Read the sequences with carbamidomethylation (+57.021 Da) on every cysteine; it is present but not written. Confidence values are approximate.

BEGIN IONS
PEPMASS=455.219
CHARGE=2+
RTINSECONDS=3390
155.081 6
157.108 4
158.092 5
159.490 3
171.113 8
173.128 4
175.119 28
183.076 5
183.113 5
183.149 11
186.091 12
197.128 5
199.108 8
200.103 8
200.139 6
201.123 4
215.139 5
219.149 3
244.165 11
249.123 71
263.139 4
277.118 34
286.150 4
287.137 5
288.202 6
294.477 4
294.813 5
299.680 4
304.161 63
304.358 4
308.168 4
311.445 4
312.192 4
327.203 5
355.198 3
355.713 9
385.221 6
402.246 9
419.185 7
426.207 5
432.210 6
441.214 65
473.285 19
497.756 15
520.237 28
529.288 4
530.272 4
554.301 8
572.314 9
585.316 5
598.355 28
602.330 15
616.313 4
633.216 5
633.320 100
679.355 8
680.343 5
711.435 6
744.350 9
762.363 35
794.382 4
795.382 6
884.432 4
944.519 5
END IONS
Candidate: FELTDER (99%)
PTMs: none
Elemental formula: C39H60N10O15
Intensity explained: 50%
Neutral mass: 908.423 Da
Residues the ladder does not order: none
Fragment matches:
* 175.119 = y1+
* 304.161 = y2+
* 419.185 = y3+
* 520.237 = y4+
* 633.320 = y5+
* 762.363 = y6+
* 277.118 = b2+
* 157.108 = y1-H2O+
* 158.092 = y1-NH3+
* 286.150 = y2-H2O+
* 287.137 = y2-NH3+
* 744.350 = y6-H2O+
* 249.123 = a2+
* 197.128 = int LT-H2O
* 215.139 = int LT

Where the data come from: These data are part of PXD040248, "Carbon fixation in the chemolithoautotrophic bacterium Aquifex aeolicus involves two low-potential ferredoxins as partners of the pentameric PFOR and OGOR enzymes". Organism(s): Aquifex aeolicus. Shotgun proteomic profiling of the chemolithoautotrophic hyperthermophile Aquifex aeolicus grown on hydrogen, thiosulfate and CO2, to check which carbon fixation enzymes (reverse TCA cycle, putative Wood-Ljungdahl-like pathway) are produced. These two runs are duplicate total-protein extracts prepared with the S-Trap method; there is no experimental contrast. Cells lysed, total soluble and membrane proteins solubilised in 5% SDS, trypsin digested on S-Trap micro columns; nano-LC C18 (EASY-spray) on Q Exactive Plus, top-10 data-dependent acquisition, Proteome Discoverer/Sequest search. Conditions of this sample: strain: VF5; material: cells; medium: SME mineral medium with H2/CO2 and thiosulfate; time: late exponential phase; extract: soluble fraction. Proteolytic enzyme: trypsin. Fragmented using HCD.